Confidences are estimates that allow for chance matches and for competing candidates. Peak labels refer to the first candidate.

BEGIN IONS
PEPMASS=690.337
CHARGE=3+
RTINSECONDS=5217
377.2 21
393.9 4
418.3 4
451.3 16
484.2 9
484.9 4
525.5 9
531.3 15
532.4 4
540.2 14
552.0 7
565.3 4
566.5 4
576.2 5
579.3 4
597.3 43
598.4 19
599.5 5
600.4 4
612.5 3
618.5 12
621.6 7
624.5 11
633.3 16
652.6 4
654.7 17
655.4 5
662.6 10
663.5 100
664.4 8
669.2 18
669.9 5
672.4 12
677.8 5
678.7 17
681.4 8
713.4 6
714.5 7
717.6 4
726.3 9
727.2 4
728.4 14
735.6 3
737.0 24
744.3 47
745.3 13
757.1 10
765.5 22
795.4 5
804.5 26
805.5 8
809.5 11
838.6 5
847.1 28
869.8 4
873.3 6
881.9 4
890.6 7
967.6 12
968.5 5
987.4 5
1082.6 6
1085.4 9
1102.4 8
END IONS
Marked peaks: b8 2+ 663.5; y6 744.3; y5 597.3; b11 2+ 847.1; b4 804.5; b9 2+ 737.0; b10 2+ 765.5; y3 377.2; y5 isotope 598.4; y10 2+ 633.3; b2 531.3; y4 540.2; y6 isotope 745.3; b5 967.6; b3 618.5; y11 2+ or y6-H2O 726.3; y9-NH3 1085.4; y9 1102.4; b4 isotope 805.5; b12 2+ 890.6; b6 1082.6; y7 873.3; y8 987.4; b5 isotope 968.5; b1 418.3; y5-H2O 579.3; b2 isotope 532.4
Leading candidate: (tmtpro)-LISWYDNEFGYSN(deam)R
Confidence: confident
Other contenders: none in contention
Modifications: a TMTpro tag on the N-terminus and deamidation on N13
Theoretical neutral mass: 2067.9863 Da
Explained intensity: 64%
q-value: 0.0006
Protein: Glyceraldehyde-3-phosphate dehydrogenase (GAPDH, P04406)
Location: 310-323
Measured neutral mass: 2067.989 Da
Residues whose order the peaks leave open: N13-R14

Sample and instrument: Organism of origin: Homo sapiens. Sample details: material: retina (macular punch inferior to fovea); mixed in multiplex: post-mortem interval 12 h and 18 h, 7 donors; fraction: high pH fraction 27% acetonitrile. The protease here was trypsin. For these measurements the instrument was Orbitrap Eclipse and fragmentation was done by CID. Fragment m/z values are accurate only to about 0.5.